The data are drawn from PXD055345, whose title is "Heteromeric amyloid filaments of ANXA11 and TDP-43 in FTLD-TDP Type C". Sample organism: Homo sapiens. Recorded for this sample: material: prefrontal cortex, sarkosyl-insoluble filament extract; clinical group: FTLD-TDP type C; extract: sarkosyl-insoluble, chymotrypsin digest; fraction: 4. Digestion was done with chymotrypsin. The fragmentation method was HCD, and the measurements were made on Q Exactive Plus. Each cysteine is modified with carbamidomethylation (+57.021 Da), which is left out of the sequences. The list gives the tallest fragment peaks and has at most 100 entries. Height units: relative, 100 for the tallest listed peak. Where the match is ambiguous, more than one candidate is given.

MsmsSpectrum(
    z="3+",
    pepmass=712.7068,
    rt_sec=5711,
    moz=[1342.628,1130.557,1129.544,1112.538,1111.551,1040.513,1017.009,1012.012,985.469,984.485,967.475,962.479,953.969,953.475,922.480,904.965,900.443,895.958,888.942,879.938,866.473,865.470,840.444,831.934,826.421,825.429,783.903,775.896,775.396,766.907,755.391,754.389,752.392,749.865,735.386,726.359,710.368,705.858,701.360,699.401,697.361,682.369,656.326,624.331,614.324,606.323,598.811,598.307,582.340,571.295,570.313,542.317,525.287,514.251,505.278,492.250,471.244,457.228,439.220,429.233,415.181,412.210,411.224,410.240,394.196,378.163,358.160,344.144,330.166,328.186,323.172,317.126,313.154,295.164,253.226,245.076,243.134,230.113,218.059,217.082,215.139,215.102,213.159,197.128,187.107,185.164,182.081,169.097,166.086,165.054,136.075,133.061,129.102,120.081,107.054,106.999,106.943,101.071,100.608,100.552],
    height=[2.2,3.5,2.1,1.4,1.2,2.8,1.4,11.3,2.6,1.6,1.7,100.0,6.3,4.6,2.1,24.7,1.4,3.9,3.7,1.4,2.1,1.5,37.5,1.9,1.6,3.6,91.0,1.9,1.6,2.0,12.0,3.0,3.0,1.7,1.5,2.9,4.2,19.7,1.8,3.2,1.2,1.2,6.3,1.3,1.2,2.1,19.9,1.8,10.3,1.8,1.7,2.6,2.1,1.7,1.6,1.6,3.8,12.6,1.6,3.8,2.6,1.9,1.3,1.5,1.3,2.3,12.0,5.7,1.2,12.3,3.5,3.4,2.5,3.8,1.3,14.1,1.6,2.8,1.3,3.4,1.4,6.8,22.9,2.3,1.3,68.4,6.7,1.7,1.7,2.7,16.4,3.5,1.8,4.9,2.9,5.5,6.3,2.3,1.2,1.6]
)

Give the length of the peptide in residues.
Peptide length = 19 residues.

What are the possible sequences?
1. LVDELGVVDRSQAGDRIFF - 0.99

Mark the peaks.
y1 at 166.086, y2 at 313.154, y4 at 582.340, y5 at 697.361, y6 at 754.389, y7 at 825.429, y8 at 953.475, y9 at 1040.513, y10^2 at 598.811, y11^2 at 656.326, y12^2 at 705.858, y13^2 at 755.391, y14^2 at 783.903, y15^2 at 840.444, y16^2 at 904.965, y17^2 at 962.479, y18^2 at 1012.012, b2 at 213.159, b3 at 328.186, b4 at 457.228, b5 at 570.313, y14-NH3^2 at 775.396, y15-NH3^2 at 831.934, y16-H2O^2 at 895.958, y17-NH3^2 at 953.969, b4-H2O at 439.220, b9-H2O at 922.480, a2 at 185.164, a4 at 429.233, a5 at 542.317, internal-VD-CO at 187.107, internal-VD at 215.102, internal-EL-CO at 215.139, internal-DE-CO at 217.082, internal-EL at 243.134, internal-DE at 245.076, internal-VDE at 344.144, internal-DEL at 358.160, internal-DELG at 415.181, imm Q at 101.071, imm F at 120.081, y14-NH3^2 13C at 775.896